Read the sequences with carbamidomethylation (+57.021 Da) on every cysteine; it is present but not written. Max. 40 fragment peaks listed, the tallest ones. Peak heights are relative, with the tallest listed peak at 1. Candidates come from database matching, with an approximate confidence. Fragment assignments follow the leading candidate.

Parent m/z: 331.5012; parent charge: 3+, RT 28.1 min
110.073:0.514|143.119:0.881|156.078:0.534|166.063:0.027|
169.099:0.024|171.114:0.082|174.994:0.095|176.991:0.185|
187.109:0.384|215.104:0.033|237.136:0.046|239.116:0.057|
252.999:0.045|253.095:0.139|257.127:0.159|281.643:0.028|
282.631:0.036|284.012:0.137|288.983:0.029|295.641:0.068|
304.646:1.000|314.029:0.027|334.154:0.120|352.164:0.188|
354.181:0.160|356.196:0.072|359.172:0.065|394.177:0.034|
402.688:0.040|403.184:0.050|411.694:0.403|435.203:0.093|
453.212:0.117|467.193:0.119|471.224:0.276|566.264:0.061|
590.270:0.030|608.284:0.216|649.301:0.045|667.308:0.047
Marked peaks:
156.078 → y_1+
257.127 → y_2+
356.196 → y_3+
471.224 → y_4+
608.284 → y_5+
304.646 → y_5++
354.181 → y_6++
411.694 → y_7++
171.114 → b_2+
239.116 → y_2-H2O+
453.212 → y_4-H2O+
590.270 → y_5-H2O+
295.641 → y_5-H2O++
402.688 → y_7-H2O++
143.119 → a_2+
187.109 → internal DV-CO
215.104 → internal DV
237.136 → internal VH
253.095 → internal HD
352.164 → internal DVH
467.193 → internal DVHD
110.073 → imm H
Matches:
1. GLDVHDVTH (very high, 99%)
Mods: none; Molecular formula: C42H65N13O15; Theoretical neutral mass: 991.4723 Da; Error: +9.5 ppm; Backbone bonds with an ion: 7 of 8; Species: Homo sapiens; Stretches of unproven order: G1-L2

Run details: Species sampled: Homo sapiens. The fragments were produced by HCD.